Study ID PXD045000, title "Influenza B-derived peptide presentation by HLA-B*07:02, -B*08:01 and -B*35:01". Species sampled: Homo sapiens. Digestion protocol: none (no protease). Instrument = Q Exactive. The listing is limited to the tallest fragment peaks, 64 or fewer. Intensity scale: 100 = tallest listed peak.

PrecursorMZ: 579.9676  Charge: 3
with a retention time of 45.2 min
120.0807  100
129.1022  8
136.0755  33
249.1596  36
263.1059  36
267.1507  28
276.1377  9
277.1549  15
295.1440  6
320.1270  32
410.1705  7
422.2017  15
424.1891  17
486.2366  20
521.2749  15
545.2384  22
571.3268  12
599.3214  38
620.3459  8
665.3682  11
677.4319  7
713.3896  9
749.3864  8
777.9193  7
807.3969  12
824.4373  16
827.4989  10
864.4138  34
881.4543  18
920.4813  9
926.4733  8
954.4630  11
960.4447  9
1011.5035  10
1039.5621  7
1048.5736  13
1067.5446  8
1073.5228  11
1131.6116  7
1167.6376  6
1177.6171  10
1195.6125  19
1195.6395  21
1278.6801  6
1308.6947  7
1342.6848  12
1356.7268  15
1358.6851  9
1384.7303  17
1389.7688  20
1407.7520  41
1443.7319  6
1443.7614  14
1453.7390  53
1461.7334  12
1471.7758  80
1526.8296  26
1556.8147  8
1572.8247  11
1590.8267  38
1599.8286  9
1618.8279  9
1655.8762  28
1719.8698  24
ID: YLM[+15.9949]KILTERGYSFT
Certainty: very high, 99%
Chemical formula: C80H124N18O23S | Calculated mass: 1736.8807 Da | Explained intensity: 41% | Cleavages seen: 7 of 13 | Measured neutral mass: 1736.881 Da | Order not fixed by the main ion series: Y1-L2, K4-I5, T7-Y11
Fragment matches: 120.0807 -> immonium F, 1471.7758 -> b12, 1453.7390 -> b12-18, 1590.8267 -> a13, 249.1596 -> a2, 136.0755 -> immonium Y, 1384.7303 -> b11, 424.1891 -> b3, 277.1549 -> b2, 1356.7268 -> a11, 1443.7614 -> a12, 1461.7334 -> y12, 665.3682 -> b5, 1073.5228 -> y9, 1618.8279 -> b13, 960.4447 -> y8, 1556.8147 -> y13-18, 1443.7319 -> y12-18